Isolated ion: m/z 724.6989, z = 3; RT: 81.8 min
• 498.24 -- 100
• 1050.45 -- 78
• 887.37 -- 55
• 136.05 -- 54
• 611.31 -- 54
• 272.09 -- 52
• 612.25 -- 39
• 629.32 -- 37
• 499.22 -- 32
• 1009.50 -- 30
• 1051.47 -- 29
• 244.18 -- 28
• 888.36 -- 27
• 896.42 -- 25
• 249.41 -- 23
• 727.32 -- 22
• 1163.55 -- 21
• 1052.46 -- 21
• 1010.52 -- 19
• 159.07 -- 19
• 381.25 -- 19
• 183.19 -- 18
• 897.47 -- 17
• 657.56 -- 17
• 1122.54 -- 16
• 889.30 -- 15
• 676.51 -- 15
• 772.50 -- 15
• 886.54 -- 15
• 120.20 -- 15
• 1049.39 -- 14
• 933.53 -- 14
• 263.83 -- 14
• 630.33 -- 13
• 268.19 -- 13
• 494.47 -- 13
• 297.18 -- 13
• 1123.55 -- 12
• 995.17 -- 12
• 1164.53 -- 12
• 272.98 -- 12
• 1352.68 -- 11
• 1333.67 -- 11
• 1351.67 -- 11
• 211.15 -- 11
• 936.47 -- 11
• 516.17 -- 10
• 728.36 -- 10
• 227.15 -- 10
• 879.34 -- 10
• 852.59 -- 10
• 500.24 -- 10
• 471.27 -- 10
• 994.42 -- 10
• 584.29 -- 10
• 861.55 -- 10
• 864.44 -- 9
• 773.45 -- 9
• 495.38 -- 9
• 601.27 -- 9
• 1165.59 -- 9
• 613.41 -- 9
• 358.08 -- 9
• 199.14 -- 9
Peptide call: not identified

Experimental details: In terms of species, the sample is from Homo sapiens. The study asks whether pregnancy-related proteins in cerebrospinal fluid are associated with preeclampsia. CSF collected at spinal anesthesia from preeclamptic women, normotensive pregnant women and non-pregnant women was compared by label-free proteomics. The sample: material: cerebrospinal fluid; clinical group: non-pregnant. Cleavage enzyme: trypsin. MS/MS on Orbitrap Fusion Lumos, fragmentation by HCD. The fragment scans are low resolution (about ±0.5 m/z).